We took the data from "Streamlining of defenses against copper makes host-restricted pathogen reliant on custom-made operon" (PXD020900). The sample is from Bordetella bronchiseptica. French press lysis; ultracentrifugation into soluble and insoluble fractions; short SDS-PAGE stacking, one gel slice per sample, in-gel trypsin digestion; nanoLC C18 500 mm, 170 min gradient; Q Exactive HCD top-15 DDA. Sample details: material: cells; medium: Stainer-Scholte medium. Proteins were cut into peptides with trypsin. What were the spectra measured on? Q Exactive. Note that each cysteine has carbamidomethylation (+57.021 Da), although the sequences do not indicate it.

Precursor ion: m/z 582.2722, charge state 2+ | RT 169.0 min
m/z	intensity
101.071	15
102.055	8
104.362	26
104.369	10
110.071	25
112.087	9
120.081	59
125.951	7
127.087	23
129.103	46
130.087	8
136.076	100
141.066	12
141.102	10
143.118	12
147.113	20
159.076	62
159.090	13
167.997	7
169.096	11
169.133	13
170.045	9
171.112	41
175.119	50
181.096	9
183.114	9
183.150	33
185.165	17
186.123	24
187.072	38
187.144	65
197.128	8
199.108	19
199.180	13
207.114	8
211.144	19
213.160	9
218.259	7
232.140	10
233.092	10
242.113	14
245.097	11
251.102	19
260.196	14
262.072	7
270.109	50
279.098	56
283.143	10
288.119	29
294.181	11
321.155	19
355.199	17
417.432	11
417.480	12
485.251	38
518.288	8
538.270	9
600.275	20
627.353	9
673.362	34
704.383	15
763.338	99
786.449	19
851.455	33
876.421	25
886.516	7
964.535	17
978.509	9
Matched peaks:
  112.087 R-NH3 immonium
  120.081 F immonium
  136.076 Y immonium
  159.076 a2
  175.119 y1
  187.072 b2
  270.109 b3-H2O
  288.119 b3
  321.155 y2-NH3
  485.251 y3
  600.275 y4
  763.338 y5
  876.421 y6
Peptide: DATIYDFYR
Chance of being right: 99%
Mods: none
Molecular formula: C54H74N12O17
Calculated mass: 1162.5295 Da
Precursor error: +0.3 ppm
Share of listed intensity explained: 39%
Backbone bonds with an ion: 6 of 8
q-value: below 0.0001
Source protein: UbiC transcription regulator-associated domain protein (L490_1356, A0ABR4R8L9)
Taxon: Bordetella bronchiseptica